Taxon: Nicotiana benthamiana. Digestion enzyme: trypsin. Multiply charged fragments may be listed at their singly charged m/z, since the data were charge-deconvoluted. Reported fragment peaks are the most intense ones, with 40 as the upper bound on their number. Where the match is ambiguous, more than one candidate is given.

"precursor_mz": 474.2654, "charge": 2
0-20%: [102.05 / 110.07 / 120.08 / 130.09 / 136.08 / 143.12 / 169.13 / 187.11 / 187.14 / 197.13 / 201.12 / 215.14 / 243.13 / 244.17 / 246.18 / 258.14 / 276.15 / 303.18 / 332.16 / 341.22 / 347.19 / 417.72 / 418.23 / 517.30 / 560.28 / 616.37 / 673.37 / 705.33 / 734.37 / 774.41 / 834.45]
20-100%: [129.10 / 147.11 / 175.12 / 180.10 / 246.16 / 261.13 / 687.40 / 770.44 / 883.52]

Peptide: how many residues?
Residue count: 9.

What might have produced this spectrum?
1. LM[Oxidation]AVVAAEK (99%)

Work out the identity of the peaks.
mz,ion
147.11,y1
276.15,y2
347.19,y3
418.23,y4
517.30,y5
616.37,y6
687.40,y7
834.45,y8
417.72,y8 2+
261.13,b2
332.16,b3
129.10,y1-H2O
130.09,y1-NH3
258.14,y2-H2O
770.44,y8-CH4SO
197.13,b2-CH4SO
341.22,internal AVVA
102.05,imm. E

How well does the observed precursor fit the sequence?
m/z calculated: 474.2652. Resulting error: +0.5 ppm.

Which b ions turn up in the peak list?
b2 and b3.

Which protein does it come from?
Replication factor C subunit 4-like (LOC104235554, A0A1U7X9W1, Nicotiana sylvestris), residues 93 to 101; the same sequence is also encoded elsewhere (other genes: 1).